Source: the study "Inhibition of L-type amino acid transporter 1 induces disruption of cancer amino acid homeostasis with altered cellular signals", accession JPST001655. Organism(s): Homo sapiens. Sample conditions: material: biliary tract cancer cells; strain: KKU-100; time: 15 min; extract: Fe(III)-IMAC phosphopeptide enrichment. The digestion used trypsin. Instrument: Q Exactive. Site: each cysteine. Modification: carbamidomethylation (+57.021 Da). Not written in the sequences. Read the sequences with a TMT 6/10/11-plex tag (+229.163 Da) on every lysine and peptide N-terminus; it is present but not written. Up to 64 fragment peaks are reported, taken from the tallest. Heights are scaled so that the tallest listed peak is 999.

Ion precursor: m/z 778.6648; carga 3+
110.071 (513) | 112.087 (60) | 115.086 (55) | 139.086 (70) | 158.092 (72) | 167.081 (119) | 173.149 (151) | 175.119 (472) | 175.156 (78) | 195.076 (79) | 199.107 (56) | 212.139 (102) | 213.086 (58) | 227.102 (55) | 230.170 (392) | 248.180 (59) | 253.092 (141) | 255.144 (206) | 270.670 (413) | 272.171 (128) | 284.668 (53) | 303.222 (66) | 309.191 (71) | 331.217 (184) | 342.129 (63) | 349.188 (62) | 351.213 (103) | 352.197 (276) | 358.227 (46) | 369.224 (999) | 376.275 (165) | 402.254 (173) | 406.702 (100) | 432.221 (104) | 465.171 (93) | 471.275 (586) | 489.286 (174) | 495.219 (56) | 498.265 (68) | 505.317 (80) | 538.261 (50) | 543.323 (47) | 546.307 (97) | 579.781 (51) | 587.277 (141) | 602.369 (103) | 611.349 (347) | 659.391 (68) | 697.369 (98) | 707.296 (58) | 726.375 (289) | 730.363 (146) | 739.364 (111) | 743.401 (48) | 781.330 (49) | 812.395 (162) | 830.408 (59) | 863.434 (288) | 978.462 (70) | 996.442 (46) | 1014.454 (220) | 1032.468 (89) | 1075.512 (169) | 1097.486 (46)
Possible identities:
1. TAS[Phospho]PEDSDM[Oxidation]PDHDLEPPR (prob. 0.90)
2. TASPEDS[Phospho]DM[Oxidation]PDHDLEPPR (prob. 0.05)
Mods: phosphorylation on S3 and oxidation on M9; Monoisotopic mass: 2332.9722 Da; Bonds covered: 11 of 17; From protein: E3 ubiquitin-protein ligase UBR5 (UBR5, O95071); Location: 1306-1323; Organism: Homo sapiens; Neutral mass: 2332.973 Da; Order not fixed by the main ion series: S3-M9
Fragment annotation (top candidate):
- 110.071: imm(H)
- 112.087: imm(R-NH3)
- 158.092: y1-NH3
- 175.119: y1
- 199.107: internal-PE-CO
- 213.086: internal-PD
- 227.102: internal-PE
- 230.170: cleaved tag
- 253.092: internal-DH
- 255.144: y2-NH3
- 272.171: y2
- 303.222: a1
- 331.217: b1
- 342.129: internal-PED
- 351.213: y3-H2O
- 352.197: y3-NH3
- 369.224: y3
- 402.254: b2
- 432.221: y7²⁺
- 465.171: internal-PDHD
- 471.275: b3-H3PO4
- 495.219: internal-HDLE
- 498.265: y4
- 538.261: y9²⁺
- 611.349: y5
- 697.369: b5-H3PO4
- 707.296: internal-PDHDLE
- 726.375: y6
- 812.395: b6-H3PO4
- 863.434: y7
- 978.462: y8
- 1014.454: b8-H3PO4
- 1075.512: y9